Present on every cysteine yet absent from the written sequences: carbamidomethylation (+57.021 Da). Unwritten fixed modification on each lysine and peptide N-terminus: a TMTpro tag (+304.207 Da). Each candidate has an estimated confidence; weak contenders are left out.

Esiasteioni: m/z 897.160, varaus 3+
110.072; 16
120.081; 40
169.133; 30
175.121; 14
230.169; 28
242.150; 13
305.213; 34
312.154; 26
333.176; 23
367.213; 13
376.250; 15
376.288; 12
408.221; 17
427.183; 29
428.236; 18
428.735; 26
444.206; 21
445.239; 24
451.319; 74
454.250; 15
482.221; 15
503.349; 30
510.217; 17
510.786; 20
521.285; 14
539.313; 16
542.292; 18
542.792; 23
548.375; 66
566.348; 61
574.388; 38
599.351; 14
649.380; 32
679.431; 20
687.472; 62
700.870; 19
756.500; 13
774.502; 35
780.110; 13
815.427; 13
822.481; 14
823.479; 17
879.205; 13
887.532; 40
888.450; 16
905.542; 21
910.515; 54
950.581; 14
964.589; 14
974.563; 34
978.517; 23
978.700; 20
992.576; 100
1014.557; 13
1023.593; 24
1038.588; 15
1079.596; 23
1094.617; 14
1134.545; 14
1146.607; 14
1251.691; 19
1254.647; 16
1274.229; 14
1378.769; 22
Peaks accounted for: 120.081: imm. F; 305.213: tag ion; 312.154: internal PVD; 376.288: a1; 427.183: internal PVDD; 451.319: y1; 503.349: b2; 566.348: y2; 574.388: b3; 679.431: y3; 687.472: b4; 756.500: b5-H2O; 774.502: b5; 823.479: y5; 887.532: b6-H2O; 905.542: b6; 910.515: y6; 974.563: b7-H2O; 992.576: b7; 1023.593: y7
Putative IDs: {"VVALSMSPVDDTFISGSLDK": "99%"}
Chemical formula: C107[13C]14H199N23[15N]4O38S; Bond coverage: 12 of 19; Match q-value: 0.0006; Protein match: WD repeat-containing protein 82 (WDR82, Q6UXN9); Residues: 110-129; Precursor neutral mass: 2688.458 Da; Order not fixed by the main ion series: V1-V2, P8-F13, G16-S17

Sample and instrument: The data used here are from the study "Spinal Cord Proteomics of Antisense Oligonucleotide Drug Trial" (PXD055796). Species of origin: Homo sapiens. Digestion: trypsin. Instrument: Orbitrap Astral; fragmentation: HCD.